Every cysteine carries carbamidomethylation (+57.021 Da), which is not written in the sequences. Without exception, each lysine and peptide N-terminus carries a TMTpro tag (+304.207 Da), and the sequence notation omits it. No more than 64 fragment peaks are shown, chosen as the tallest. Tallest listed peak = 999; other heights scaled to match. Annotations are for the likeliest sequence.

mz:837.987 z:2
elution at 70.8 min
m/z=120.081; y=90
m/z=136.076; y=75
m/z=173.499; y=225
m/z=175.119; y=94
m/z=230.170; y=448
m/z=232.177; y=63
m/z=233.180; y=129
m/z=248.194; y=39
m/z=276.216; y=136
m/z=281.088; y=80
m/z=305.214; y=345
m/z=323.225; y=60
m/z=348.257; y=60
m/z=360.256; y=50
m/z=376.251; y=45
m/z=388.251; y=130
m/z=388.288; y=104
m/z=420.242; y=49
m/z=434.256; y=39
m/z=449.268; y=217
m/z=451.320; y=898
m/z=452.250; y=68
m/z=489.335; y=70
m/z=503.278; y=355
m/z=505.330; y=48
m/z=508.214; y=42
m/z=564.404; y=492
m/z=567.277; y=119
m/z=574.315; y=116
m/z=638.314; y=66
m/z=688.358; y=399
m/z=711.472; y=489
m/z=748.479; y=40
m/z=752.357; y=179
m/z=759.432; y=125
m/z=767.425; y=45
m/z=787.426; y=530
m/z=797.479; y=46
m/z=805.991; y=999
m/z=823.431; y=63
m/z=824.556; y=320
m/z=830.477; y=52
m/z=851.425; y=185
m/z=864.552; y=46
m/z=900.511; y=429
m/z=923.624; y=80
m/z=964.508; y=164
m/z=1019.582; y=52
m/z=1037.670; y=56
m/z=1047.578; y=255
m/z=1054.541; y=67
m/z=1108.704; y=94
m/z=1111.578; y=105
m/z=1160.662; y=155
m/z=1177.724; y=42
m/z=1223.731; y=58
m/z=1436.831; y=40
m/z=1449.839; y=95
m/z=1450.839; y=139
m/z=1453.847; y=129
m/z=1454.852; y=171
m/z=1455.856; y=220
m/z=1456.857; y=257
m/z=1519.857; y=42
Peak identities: 451.320 is y1 | 564.404 is y2 | 711.472 is y3 | 824.556 is y4 | 923.624 is y5 | 1037.670 is y6 | 1108.704 is y7 | 1223.731 is y8 | 452.250 is b1 | 567.277 is b2 | 638.314 is b3 | 752.357 is b4 | 851.425 is b5 | 964.508 is b6 | 1111.578 is b7 | 503.278 is b2-64 | 574.315 is b3-64 | 688.358 is b4-64 | 787.426 is b5-64 | 900.511 is b6-64 | 1047.578 is b7-64 | 1160.662 is b8-64 | 823.431 is a5 | 805.991 is precursor-64(2+) | 120.081 is imm. F | 305.214 is cleaved tag
Peptide: M(ox)DANVLFLK
Confidence: 0.99
Monoisotopic mass: 1673.9672 Da
Cleavages seen: 8 of 8
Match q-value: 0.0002
Taxon: Rattus norvegicus
Order taken from the database: none

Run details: The analysed material came from Rattus norvegicus. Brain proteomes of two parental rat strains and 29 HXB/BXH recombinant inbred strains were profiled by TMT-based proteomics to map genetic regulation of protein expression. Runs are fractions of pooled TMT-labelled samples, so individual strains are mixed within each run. Experimental condition: material: whole brain. Digestion enzyme: trypsin. Instrument: Orbitrap Fusion (fragmentation by HCD).